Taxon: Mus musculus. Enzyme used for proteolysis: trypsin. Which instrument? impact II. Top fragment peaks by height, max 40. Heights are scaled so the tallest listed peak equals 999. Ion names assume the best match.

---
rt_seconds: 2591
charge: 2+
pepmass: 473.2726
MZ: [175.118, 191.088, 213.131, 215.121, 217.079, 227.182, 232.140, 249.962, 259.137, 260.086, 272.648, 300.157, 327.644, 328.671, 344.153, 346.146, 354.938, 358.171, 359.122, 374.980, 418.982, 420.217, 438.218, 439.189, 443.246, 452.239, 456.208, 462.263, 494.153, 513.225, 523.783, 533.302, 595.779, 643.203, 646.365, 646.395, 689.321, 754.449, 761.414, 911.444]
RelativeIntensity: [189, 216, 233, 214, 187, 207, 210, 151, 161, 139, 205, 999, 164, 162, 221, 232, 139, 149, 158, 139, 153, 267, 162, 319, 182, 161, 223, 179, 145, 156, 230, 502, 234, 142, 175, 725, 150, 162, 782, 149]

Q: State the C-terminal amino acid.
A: The residue is arginine (R).

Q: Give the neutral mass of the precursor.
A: A neutral mass of 944.531 Da follows from (m/z − 1.00728) × 2.

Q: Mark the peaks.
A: 175.118 y1 | 232.140 y2 | 420.217 y4 | 533.302 y5 | 646.395 y6 | 761.414 y7 | 300.157 b3

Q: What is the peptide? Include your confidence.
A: ALDLITSGR (high, 99%)

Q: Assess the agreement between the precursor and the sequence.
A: The expected m/z is 473.2718, making the error +1.6 ppm.

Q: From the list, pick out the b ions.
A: b3.

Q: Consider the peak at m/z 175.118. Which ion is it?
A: Ion y1 is the peak at m/z 175.118: the last residue (R), charge 1+.

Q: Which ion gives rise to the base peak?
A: Ion b3 is the peak at m/z 300.157: the first 3 residues (ALD), charge 1+.